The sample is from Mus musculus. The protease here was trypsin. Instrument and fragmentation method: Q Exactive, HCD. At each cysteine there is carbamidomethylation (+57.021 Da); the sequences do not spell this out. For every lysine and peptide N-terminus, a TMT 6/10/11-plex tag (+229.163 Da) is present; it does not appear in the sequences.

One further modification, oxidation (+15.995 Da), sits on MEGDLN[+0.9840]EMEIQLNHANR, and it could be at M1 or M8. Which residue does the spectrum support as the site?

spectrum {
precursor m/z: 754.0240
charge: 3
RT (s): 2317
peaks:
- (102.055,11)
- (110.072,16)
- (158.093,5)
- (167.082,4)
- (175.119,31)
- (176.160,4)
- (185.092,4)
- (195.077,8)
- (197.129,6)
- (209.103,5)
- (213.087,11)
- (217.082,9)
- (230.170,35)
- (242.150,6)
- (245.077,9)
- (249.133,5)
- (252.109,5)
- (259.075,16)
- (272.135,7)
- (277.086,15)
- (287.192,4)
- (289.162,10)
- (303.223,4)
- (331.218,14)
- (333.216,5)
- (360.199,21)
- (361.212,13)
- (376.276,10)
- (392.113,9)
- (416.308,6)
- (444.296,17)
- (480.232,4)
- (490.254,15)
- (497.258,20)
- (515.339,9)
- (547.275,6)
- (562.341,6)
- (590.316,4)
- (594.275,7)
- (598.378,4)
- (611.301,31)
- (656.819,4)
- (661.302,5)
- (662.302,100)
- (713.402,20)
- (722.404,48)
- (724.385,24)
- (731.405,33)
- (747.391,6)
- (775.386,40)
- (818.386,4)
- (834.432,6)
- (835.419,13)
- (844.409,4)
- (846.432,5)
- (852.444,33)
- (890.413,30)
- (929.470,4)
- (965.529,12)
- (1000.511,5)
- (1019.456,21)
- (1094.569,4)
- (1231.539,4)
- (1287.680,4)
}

The observation of b4 at 662.302, b5 at 775.386 and b6 at 890.413 is consistent with M8 and inconsistent with M1. The modification is placed on M8, which gives MEGDLN[+0.9840]EM[+15.9949]EIQLNHANR.

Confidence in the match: almost certain
What each peak is: b4 (662.302), b5 (775.386), whole tag (230.170), y7 (852.444), y5 (611.301), y1 (175.119), b6 (890.413), y6 (724.385), b7 (1019.456), y3 (360.199), y4 (497.258), EM[+15.9949]-18 internal (259.075), immonium H (110.072), b2 (490.254), EM[+15.9949] internal (277.086), y7-17 (835.419), b1 (361.212), y8 (965.529), immonium E (102.055), y2 (289.162), N[+0.9840]E internal (245.077), N[+0.9840]EM[+15.9949] internal (392.113), N[+0.9840]E-28 internal (217.082), y5-17 (594.275), y2-17 (272.135), b3 (547.275), a5 (747.391), IQ internal (242.150), NH internal (252.109), a1 (333.216), y4^2 (249.133), y1-17 (158.093), HA internal (209.103), b9-64 (1231.539), y9 (1094.569), y4-17 (480.232)